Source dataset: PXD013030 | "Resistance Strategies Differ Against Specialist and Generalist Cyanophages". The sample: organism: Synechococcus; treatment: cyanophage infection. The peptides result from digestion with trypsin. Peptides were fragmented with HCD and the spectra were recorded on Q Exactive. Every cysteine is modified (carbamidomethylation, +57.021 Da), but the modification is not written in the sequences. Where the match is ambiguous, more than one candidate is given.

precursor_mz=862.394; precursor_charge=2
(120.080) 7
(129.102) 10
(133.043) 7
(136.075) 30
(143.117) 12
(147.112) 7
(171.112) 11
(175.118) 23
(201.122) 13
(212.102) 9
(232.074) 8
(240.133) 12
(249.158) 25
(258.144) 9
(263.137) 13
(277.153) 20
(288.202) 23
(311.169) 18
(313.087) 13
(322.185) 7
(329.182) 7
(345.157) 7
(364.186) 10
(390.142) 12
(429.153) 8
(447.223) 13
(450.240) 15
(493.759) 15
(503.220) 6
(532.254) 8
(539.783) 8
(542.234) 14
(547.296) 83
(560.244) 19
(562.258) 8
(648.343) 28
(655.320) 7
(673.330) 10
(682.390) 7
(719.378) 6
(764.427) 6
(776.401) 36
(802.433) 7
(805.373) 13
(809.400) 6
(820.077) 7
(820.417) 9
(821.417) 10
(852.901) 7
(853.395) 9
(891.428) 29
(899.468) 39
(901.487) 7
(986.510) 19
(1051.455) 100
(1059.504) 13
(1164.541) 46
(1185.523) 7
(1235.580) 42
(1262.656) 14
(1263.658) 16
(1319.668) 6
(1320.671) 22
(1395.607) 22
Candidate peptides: {"GISACAICDGATPQFR": "99%"}
Intensity explained: 59%
Bonds covered: 14 of 15
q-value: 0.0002
Order taken from the database: G1-I2
Ion assignments:
(120.080) 7 "immonium F"
(129.102) 10 "n/a"
(133.043) 7 "immonium C(cam)"
(136.075) 30 "n/a"
(143.117) 12 "a2"
(147.112) 7 "n/a"
(171.112) 11 "b2"
(175.118) 23 "y1"
(201.122) 13 "int. IS"
(212.102) 9 "n/a"
(232.074) 8 "int. AC"
(240.133) 12 "b3-H2O"
(249.158) 25 "n/a"
(258.144) 9 "b3"
(263.137) 13 "n/a"
(277.153) 20 "n/a"
(288.202) 23 "n/a"
(311.169) 18 "b4-H2O"
(313.087) 13 "n/a"
(322.185) 7 "y2"
(329.182) 7 "b4"
(345.157) 7 "int. CAI"
(364.186) 10 "n/a"
(390.142) 12 "int. SACA"
(429.153) 8 "n/a"
(447.223) 13 "n/a"
(450.240) 15 "y3"
(493.759) 15 "n/a"
(503.220) 6 "n/a"
(532.254) 8 "a6"
(539.783) 8 "n/a"
(542.234) 14 "b6-H2O"
(547.296) 83 "y4"
(560.244) 19 "b6"
(562.258) 8 "n/a"
(648.343) 28 "y5"
(655.320) 7 "b7-H2O"
(673.330) 10 "b7"
(682.390) 7 "n/a"
(719.378) 6 "y6"
(764.427) 6 "n/a"
(776.401) 36 "y7"
(802.433) 7 "n/a"
(805.373) 13 "n/a"
(809.400) 6 "n/a"
(820.077) 7 "n/a"
(820.417) 9 "n/a"
(821.417) 10 "n/a"
(852.901) 7 "n/a"
(853.395) 9 "precursor-H2O++"
(891.428) 29 "y8"
(899.468) 39 "n/a"
(901.487) 7 "n/a"
(986.510) 19 "n/a"
(1051.455) 100 "y9"
(1059.504) 13 "n/a"
(1164.541) 46 "y10"
(1185.523) 7 "n/a"
(1235.580) 42 "y11"
(1262.656) 14 "n/a"
(1263.658) 16 "n/a"
(1319.668) 6 "n/a"
(1320.671) 22 "n/a"
(1395.607) 22 "y12"